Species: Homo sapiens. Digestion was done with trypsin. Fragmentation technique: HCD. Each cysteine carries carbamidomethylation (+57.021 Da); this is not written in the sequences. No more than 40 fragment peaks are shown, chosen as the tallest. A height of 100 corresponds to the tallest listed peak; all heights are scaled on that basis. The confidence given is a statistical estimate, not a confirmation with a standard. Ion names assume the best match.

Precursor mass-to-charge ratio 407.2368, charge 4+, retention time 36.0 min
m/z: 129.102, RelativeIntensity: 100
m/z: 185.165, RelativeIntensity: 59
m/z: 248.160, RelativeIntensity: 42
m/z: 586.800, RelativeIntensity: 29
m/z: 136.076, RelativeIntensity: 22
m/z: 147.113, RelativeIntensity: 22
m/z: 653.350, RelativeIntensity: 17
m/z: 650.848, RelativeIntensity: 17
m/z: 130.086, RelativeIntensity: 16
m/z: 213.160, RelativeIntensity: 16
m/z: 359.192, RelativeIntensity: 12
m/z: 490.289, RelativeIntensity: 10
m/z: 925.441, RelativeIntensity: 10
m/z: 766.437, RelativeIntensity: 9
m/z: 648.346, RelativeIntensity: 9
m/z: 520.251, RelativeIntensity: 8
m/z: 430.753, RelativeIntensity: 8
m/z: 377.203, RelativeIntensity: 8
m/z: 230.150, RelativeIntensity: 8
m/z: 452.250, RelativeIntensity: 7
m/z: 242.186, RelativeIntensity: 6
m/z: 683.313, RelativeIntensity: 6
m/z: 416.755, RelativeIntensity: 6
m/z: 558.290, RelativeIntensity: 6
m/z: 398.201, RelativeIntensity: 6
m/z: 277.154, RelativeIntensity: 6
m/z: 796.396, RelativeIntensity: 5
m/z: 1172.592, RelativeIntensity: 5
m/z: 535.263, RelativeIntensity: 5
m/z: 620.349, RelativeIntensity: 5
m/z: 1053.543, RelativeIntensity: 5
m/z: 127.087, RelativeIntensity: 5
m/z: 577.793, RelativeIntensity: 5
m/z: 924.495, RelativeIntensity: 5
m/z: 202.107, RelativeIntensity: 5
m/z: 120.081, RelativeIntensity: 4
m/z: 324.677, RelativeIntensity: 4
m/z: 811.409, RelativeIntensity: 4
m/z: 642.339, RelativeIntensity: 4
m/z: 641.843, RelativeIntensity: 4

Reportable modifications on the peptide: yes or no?
No.

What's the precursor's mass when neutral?
Evaluating 4 × (m/z − 1.00728) gives 1624.918 Da.

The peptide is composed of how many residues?
Number of residues: 14.

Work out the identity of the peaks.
[(147.11, "y1"), (248.16, "y2"), (377.20, "y3"), (490.29, "y4"), (653.35, "y5"), (766.44, "y6"), (452.25, "y7²⁺"), (558.29, "y9²⁺"), (1172.59, "y10"), (586.80, "y10²⁺"), (650.85, "y11²⁺"), (213.16, "b2"), (430.75, "b8²⁺"), (129.10, "y1-H2O"), (130.09, "y1-NH3"), (230.15, "y2-H2O"), (359.19, "y3-H2O"), (577.79, "y10-H2O²⁺"), (641.84, "y11-H2O²⁺"), (642.34, "y11-NH3²⁺"), (185.17, "a2"), (242.19, "LK internal"), (277.15, "LY internal"), (398.20, "KGPD internal"), (136.08, "immonium Y")]

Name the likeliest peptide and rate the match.
LVLKGPDHLYLETK
Estimated probability: 0.99
Other possibilities: nothing close

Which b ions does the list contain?
b2 and b8.

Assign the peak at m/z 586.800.
It is y10²⁺ at m/z 586.800: the last 10 residues (GPDHLYLETK), charge 2+.

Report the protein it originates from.
ADAMTS-like protein 1 (ADAMTSL1, Q8N6G6), residues 217 to 230.